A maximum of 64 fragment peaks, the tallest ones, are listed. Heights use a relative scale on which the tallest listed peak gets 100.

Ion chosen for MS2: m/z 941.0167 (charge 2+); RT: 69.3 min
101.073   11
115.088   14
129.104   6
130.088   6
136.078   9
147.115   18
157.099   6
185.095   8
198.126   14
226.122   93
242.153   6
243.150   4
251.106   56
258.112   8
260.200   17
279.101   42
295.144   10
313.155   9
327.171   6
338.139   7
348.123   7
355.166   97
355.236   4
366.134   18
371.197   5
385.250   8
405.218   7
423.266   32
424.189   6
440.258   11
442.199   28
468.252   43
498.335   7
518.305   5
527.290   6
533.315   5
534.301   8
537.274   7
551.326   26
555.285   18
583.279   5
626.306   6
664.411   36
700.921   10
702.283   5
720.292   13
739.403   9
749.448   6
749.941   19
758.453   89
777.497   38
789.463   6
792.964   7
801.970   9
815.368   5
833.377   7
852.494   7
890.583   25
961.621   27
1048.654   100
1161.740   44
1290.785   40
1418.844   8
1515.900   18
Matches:
1) DYSPQEISAIILQYLK [high, 99%]
Elemental formula: C87H137N19O27; Mass error: +13.7 ppm; Explained intensity: 92%; Bonds covered: 14 of 15; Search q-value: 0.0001; Species: Brochothrix thermosphacta; Observed mass: 1880.019 Da; Order taken from the database: D1-Y2
Ion assignments:
Q immonium: 101.073
y1-H2O: 129.104
y1-NH3: 130.088
Y immonium: 136.078
y1: 147.115
internal-SP-CO: 157.099
internal-SP: 185.095
internal-PQ-CO: 198.126
internal-PQ: 226.122
internal-LQ: 242.153
a2: 251.106
internal-QE: 258.112
y2: 260.200
b2: 279.101
internal-SPQ-H2O: 295.144
internal-SPQ: 313.155
a3: 338.139
b3-H2O: 348.123
internal-PQE: 355.166
internal-ILQ: 355.236
b3: 366.134
internal-QEI: 371.197
internal-ISAI: 385.250
internal-LQY: 405.218
y3: 423.266
internal-SPQE: 442.199
internal-PQEI: 468.252
internal-ILQY: 518.305
y4-H2O: 533.315
y4-NH3: 534.301
y4: 551.326
internal-PQEIS: 555.285
y5: 664.411
y12-H2O 2+: 700.921
b6-H2O: 702.283
b6: 720.292
y13-H2O 2+: 749.448
y13-NH3 2+: 749.941
y13 2+: 758.453
y6: 777.497
y14-H2O 2+: 792.964
y14 2+: 801.970
b7-H2O: 815.368
b7: 833.377
y7: 890.583
y8: 961.621
y9: 1048.654
y10: 1161.740
y11: 1290.785
y12: 1418.844
y13: 1515.900

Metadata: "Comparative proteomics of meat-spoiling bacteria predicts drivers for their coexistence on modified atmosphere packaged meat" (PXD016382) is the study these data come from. Conditions of this sample: material: bacterial cells; medium: meat simulation medium; time: exponential growth phase. The sample was digested using trypsin. Instrument: Q Exactive HF-X; fragmentation: HCD.